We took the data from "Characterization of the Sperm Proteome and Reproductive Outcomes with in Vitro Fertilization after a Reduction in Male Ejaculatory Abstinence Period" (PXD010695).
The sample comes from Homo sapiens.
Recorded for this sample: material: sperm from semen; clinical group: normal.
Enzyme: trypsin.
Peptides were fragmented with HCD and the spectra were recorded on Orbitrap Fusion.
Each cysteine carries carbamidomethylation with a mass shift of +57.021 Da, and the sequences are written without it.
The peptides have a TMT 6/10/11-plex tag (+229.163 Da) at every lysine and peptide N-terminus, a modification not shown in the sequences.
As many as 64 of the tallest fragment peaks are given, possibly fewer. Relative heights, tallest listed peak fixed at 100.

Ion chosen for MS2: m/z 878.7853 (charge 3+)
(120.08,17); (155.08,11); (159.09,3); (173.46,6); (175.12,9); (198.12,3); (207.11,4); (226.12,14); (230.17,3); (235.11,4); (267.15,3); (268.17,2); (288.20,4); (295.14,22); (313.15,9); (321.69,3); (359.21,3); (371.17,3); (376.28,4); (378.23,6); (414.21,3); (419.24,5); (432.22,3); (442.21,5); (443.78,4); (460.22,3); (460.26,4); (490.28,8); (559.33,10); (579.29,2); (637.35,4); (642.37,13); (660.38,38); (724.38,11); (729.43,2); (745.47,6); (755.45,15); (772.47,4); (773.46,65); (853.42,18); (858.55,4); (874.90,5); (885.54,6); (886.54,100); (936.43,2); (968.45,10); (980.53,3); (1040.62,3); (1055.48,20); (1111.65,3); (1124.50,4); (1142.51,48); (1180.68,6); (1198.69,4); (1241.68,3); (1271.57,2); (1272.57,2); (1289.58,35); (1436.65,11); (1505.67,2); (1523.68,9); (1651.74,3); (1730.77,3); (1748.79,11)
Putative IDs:
1. ETVTILPGASFFSSDESFAMIR	99%
Modified residues: only the fixed ones
Calculated monoisotopic mass: 2633.3250 Da
Intensity explained: 87%
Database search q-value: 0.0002
From protein: Succinyl-CoA:3-ketoacid coenzyme A transferase 1, mitochondrial (OXCT1, P55809)
Protein positions: 369-390
Peaks accounted for:
(120.08,17) immonium F; (155.08,11) internal PG; (159.09,3) unassigned; (173.46,6) unassigned; (175.12,9) y1; (198.12,3) unassigned; (207.11,4) internal SF-CO; (226.12,14) internal PGA; (230.17,3) whole tag; (235.11,4) internal SF; (267.15,3) unassigned; (268.17,2) internal LPG; (288.20,4) y2; (295.14,22) unassigned; (313.15,9) internal PGAS; (321.69,3) unassigned; (359.21,3) b1; (371.17,3) unassigned; (376.28,4) unassigned; (378.23,6) unassigned; (414.21,3) unassigned; (419.24,5) y3; (432.22,3) unassigned; (442.21,5) unassigned; (443.78,4) unassigned; (460.22,3) internal PGASF; (460.26,4) b2; (490.28,8) y4; (559.33,10) b3; (579.29,2) unassigned; (637.35,4) y5; (642.37,13) b4-H2O; (660.38,38) b4; (724.38,11) y6; (729.43,2) unassigned; (745.47,6) a5; (755.45,15) b5-H2O; (772.47,4) unassigned; (773.46,65) b5; (853.42,18) y7; (858.55,4) a6; (874.90,5) y16^2; (885.54,6) unassigned; (886.54,100) b6; (936.43,2) unassigned; (968.45,10) y8; (980.53,3) unassigned; (1040.62,3) b8; (1055.48,20) y9; (1111.65,3) b9; (1124.50,4) y10-H2O; (1142.51,48) y10; (1180.68,6) b10-H2O; (1198.69,4) b10; (1241.68,3) unassigned; (1271.57,2) y11-H2O; (1272.57,2) y11-H2O 13C; (1289.58,35) y11; (1436.65,11) y12; (1505.67,2) y13-H2O; (1523.68,9) y13; (1651.74,3) y15; (1730.77,3) y16-H2O; (1748.79,11) y16